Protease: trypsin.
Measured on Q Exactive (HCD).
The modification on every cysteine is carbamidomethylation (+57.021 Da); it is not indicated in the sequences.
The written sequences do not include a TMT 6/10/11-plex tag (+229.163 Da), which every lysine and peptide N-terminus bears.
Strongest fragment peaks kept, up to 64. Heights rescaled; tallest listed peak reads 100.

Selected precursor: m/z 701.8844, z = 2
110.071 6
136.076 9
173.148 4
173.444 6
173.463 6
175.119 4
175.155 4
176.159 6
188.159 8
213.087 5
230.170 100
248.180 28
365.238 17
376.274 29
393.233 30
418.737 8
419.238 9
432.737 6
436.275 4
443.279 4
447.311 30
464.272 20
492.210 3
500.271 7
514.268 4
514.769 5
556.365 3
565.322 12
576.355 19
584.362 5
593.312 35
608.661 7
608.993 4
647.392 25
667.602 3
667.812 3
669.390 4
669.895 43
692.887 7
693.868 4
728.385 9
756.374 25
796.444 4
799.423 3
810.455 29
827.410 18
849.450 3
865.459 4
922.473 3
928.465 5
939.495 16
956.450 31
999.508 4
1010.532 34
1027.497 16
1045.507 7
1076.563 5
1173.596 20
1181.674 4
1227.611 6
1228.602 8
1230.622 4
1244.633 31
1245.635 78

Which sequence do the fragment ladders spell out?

Precursor: m/z 701.8844; charge: 2+; neutral mass: 1401.754 Da.

y ions in order from the C-terminus, measured from water plus a proton (19.018):
y1 376.274: +357.256 = K(+229.16)
y2 447.311: +71.037 = A
y3 576.355: +129.044 = E
y4 647.392: +71.037 = A
y5 810.455: +163.063 = Y
y6 939.495: +129.040 = E
y7 1010.532: +71.037 = A
From the end of the y ladder to the whole peptide (MH+): 392.23 = Y with the terminal +229.16

With a proton (1.007) as the starting point, the b ladder from the N-terminus reads:
b1 393.233: +392.226 = Y with the terminal +229.16
b2 464.272: +71.039 = A
b3 593.312: +129.040 = E
b4 756.374: +163.062 = Y
b5 827.410: +71.036 = A
b6 956.450: +129.040 = E
b7 1027.497: +71.047 = A
How far from the last b ion to MH+ minus water? 357.25 = K(+229.16)

It matches YAEYAEAK, which is 1401.755 Da by calculation.

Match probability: 99%
Peak assignments:
136.076,imm. Y
230.170,whole tag
365.238,a1
376.274,y1
393.233,b1
436.275,a2
447.311,y2
464.272,b2
565.322,a3
576.355,y3
593.312,b3
647.392,y4
728.385,a4
756.374,b4
810.455,y5
827.410,b5
922.473,y6-NH3
928.465,a6
939.495,y6
956.450,b6
1010.532,y7
1027.497,b7